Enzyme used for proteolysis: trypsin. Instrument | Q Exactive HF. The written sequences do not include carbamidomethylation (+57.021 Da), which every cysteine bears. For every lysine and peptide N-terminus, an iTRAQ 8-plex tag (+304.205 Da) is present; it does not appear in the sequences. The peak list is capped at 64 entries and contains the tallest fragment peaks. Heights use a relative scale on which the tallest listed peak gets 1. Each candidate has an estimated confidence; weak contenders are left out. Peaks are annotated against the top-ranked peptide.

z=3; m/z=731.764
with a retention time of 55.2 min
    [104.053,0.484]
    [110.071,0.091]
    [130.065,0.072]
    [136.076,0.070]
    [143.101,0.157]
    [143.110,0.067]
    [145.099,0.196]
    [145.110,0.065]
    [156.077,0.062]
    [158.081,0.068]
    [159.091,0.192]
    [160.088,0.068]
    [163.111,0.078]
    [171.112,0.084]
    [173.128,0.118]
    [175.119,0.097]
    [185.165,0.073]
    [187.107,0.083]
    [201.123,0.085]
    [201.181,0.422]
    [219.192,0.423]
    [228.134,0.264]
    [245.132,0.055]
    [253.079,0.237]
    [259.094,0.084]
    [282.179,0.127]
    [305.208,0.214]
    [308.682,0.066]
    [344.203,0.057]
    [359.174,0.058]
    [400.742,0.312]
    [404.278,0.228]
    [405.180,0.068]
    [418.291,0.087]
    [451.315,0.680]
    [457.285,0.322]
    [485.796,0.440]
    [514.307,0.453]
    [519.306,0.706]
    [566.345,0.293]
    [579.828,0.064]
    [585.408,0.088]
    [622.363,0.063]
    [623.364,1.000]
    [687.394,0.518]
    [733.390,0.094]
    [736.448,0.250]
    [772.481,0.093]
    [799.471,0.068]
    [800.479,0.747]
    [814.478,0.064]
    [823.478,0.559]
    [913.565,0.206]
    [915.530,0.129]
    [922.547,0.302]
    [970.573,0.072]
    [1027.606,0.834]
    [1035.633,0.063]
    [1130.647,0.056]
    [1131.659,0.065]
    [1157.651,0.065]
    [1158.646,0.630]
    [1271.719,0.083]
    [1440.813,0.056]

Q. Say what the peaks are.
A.
* 451.315 = y1
* 566.345 = y2
* 623.364 = y3
* 736.448 = y4
* 823.478 = y5
* 922.547 = y6
* 1035.633 = y7
* 404.278 = b1
* 519.306 = b2
* 687.394 = b4
* 800.479 = b5
* 913.565 = b6
* 970.573 = b7
* 1027.606 = b8
* 1158.646 = b9
* 1271.719 = b10
* 772.481 = a5
* 1130.647 = a9
* 171.112 = IG internal
* 173.128 = SI-CO internal
* 187.107 = VS internal
* 201.123 = SI internal
* 228.134 = IGG internal
* 245.132 = MI internal
* 282.179 = PAI internal
* 359.174 = IGGM internal
* 104.053 = imm(M)
* 305.208 = intact tag
* 1131.659 = a9 13C

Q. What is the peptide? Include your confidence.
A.
1. VDPAIIGGMIVSIGDK | 0.99

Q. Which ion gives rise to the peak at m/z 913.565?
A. For m/z 913.565, the assignment is b6: the first 6 residues (VDPAII), charge 1+.